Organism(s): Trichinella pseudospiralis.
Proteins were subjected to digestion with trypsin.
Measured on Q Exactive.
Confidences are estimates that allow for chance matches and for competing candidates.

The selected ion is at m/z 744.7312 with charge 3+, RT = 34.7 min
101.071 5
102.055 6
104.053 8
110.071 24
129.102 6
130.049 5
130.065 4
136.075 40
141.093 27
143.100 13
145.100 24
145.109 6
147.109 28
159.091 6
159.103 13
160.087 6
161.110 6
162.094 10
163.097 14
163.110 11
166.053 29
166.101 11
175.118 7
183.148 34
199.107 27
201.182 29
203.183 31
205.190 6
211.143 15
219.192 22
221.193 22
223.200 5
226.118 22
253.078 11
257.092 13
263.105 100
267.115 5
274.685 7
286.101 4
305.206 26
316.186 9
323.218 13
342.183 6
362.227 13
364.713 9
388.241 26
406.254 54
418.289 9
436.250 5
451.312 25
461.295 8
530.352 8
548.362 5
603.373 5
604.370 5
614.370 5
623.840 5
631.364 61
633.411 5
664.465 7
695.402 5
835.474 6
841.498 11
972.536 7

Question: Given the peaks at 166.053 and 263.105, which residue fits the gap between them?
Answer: Gap 97.052: proline (P), residue mass 97.053.

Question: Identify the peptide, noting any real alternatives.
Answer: (+304.21)-TPQPIMYSDTVK(+304.21)PM(+15.99)
How sure: 99%
Not ruled out: none

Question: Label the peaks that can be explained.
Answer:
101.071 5 immonium Q
102.055 6 y1-CH4SO
104.053 8 immonium M
110.071 24 none
129.102 6 none
130.049 5 none
130.065 4 none
136.075 40 immonium Y
141.093 27 none
143.100 13 none
145.100 24 none
145.109 6 none
147.109 28 none
159.091 6 none
159.103 13 none
160.087 6 none
161.110 6 none
162.094 10 none
163.097 14 none
163.110 11 none
166.053 29 y1
166.101 11 none
175.118 7 none
183.148 34 none
199.107 27 y2-CH4SO
201.182 29 none
203.183 31 none
205.190 6 none
211.143 15 none
219.192 22 none
221.193 22 none
223.200 5 none
226.118 22 none
253.078 11 none
257.092 13 none
263.105 100 y2
267.115 5 none
274.685 7 none
286.101 4 none
305.206 26 whole tag
316.186 9 none
323.218 13 none
342.183 6 int PIM
362.227 13 none
364.713 9 none
388.241 26 none
406.254 54 b1
418.289 9 none
436.250 5 int PQPI
451.312 25 none
461.295 8 none
530.352 8 none
548.362 5 none
603.373 5 a3
604.370 5 none
614.370 5 none
623.840 5 none
631.364 61 b3
633.411 5 int TVK(+304.21)
664.465 7 none
695.402 5 y3
835.474 6 none
841.498 11 b5
972.536 7 b6

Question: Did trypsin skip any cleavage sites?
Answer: No site was missed.